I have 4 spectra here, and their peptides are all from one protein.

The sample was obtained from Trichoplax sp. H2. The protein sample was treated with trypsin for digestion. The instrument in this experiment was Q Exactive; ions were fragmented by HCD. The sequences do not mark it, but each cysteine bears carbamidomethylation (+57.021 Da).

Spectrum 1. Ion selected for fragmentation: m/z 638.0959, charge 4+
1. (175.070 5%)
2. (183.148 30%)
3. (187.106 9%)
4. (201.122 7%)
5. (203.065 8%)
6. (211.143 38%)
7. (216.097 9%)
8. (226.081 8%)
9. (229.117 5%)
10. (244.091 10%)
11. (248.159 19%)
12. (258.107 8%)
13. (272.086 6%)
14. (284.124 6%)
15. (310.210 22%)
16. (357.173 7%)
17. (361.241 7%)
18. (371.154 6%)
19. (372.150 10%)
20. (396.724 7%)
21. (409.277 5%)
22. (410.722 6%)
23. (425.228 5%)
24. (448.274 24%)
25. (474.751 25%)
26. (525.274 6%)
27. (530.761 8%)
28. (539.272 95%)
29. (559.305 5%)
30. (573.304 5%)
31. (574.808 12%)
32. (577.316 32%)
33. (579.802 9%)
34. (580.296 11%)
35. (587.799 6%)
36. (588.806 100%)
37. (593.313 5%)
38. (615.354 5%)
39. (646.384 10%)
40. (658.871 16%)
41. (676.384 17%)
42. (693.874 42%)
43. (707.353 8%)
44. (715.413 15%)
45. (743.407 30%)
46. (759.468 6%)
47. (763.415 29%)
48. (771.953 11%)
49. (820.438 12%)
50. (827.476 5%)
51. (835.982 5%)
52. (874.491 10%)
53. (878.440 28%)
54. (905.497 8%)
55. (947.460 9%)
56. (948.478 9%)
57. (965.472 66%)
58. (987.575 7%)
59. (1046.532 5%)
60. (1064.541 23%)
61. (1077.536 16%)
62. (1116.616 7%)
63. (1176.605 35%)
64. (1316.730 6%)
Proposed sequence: GHRIENIQEVPLVVSDSVESITK
Conf.: high, 99%
Peak identities: SD-CO internal (175.070), PL-CO internal (183.148), VS internal (187.106), SI internal (201.122), SD internal (203.065), PL internal (211.143), EV internal (229.117), y2+ (248.159), QE internal (258.107), VPL internal (310.210), IEN internal (357.173), y3+ (361.241), VPLV internal (409.277), b7++ (410.722), b11+++ (425.228), y4+ (448.274), b8++ (474.751), b9-NH3++ (530.761), b9++ (539.272), y5-H2O+ (559.305), y11-H2O++ (573.304), y5+ (577.316), b10-H2O++ (579.802), b10-NH3++ (580.296), b10++ (588.806), b5+ (593.313), y6+ (676.384), b12++ (693.874), b6+ (707.353), b13++ (743.407), y7+ (763.415), b7+ (820.438), y8+ (878.440), y9-H2O+ (947.460), y9+ (965.472), y10-H2O+ (1046.532), y10+ (1064.541), b9+ (1077.536), b10+ (1176.605)
Probable co-eluting peptide: NEQLLSLELDITELRK/3 at m/z 638.69, with b2+ (244.091), b3+ (372.150), y5+ (646.384), y6+ (759.468), y7+ (874.491), y8+ (987.575), y9+ (1116.616), y11+ (1316.730)

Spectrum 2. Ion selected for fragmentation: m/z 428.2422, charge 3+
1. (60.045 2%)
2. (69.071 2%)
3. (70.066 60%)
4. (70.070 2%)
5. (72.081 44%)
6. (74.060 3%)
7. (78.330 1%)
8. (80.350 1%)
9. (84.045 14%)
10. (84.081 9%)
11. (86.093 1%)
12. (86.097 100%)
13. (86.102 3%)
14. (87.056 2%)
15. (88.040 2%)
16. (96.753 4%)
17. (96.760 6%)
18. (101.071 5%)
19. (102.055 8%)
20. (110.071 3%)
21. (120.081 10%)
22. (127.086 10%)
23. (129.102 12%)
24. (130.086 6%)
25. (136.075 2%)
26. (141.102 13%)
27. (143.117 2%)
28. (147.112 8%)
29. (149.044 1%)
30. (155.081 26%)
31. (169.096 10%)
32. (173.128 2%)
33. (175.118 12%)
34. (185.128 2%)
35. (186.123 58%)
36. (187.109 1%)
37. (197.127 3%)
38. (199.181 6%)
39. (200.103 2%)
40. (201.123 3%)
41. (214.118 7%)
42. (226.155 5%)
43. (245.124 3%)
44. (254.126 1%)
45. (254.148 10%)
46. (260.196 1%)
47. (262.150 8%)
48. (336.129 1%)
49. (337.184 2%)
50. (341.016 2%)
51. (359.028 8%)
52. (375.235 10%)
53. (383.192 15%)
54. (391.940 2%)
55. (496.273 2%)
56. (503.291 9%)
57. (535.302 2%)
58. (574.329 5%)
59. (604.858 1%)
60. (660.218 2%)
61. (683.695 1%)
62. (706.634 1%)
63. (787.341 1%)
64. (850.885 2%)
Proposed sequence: NVPGVELAQISR
Conf.: high, 99%
Peak identities: immonium S (60.045), immonium P (70.066), immonium V (72.081), immonium E-H2O (84.045), immonium L/I (86.097), a1+ (87.056), immonium Q (101.071), immonium E (102.055), PG-CO internal (127.086), PG internal (155.081), IS-CO internal (173.128), y1+ (175.118), LA internal (185.128), a2+ (186.123), VP internal (197.127), AQ internal (200.103), IS internal (201.123), b2+ (214.118), y2-NH3+ (245.124), VPG internal (254.148), y2+ (262.150), y3+ (375.235), PGVE internal (383.192), PGVEL internal (496.273), y4+ (503.291), y10++ (535.302), y5+ (574.329)

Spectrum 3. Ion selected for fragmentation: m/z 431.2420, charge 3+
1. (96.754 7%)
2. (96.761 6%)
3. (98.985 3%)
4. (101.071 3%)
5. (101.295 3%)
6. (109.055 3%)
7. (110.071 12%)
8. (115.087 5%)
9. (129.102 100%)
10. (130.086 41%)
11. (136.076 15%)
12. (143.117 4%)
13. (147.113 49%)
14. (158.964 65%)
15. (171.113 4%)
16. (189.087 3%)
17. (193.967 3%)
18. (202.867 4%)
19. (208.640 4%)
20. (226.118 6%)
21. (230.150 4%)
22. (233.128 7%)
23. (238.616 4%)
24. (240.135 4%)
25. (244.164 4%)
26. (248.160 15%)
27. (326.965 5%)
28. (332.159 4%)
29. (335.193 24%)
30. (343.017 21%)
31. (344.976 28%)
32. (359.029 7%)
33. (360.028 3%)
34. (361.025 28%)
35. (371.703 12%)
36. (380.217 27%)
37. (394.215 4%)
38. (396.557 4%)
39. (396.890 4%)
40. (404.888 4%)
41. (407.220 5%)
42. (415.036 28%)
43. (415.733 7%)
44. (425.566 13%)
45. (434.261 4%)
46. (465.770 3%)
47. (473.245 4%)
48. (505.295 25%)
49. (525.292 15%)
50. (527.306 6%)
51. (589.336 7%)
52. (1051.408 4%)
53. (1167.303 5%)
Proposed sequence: NKRQPYAVSTK
Conf.: high, 99%
Peak identities: immonium Q (101.071), y1-H2O+ (129.102), y1-NH3+ (130.086), immonium Y (136.076), y1+ (147.113), b2-NH3+ (226.118), y2-H2O+ (230.150), y2+ (248.160), PYA internal (332.159), y3+ (335.193), b6++ (394.215), parent-NH3+++ (425.566), y4+ (434.261), y5+ (505.295), y9++ (525.292), b4+ (527.306), y10++ (589.336)

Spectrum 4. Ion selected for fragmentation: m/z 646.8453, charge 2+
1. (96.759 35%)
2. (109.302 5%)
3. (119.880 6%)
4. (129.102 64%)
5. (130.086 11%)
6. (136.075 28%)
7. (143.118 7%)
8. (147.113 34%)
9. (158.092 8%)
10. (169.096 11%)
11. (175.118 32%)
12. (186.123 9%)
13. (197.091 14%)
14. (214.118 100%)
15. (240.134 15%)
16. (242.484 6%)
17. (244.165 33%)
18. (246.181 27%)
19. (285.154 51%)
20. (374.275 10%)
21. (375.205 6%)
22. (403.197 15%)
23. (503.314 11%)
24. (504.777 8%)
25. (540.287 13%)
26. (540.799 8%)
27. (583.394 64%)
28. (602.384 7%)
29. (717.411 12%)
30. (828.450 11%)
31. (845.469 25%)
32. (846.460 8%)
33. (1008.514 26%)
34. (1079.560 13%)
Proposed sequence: VNAYQDVEKVK
Conf.: high, 99%
Peak identities: y1-H2O+ (129.102), y1-NH3+ (130.086), immonium Y (136.075), y1+ (147.113), a2+ (186.123), b2-NH3+ (197.091), b2+ (214.118), y2+ (246.181), b3+ (285.154), y3+ (374.275), y4+ (503.314), y8++ (504.777), y9++ (540.287), y5+ (602.384), y6+ (717.411), y7-NH3+ (828.450), y7+ (845.469), y9+ (1079.560)

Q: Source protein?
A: Large ribosomal subunit protein uL4 C-terminal domain-containing protein (TRIADDRAFT_63312, B3RZ62, Trichoplax adhaerens).

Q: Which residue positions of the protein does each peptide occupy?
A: NKRQPYAVSTK (24-34), GHRIENIQEVPLVVSDSVESITK (118-140), VNAYQDVEKVK (151-161), NVPGVELAQISR (200-211).

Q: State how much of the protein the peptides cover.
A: They account for 57 of the protein's 349 residues (16%).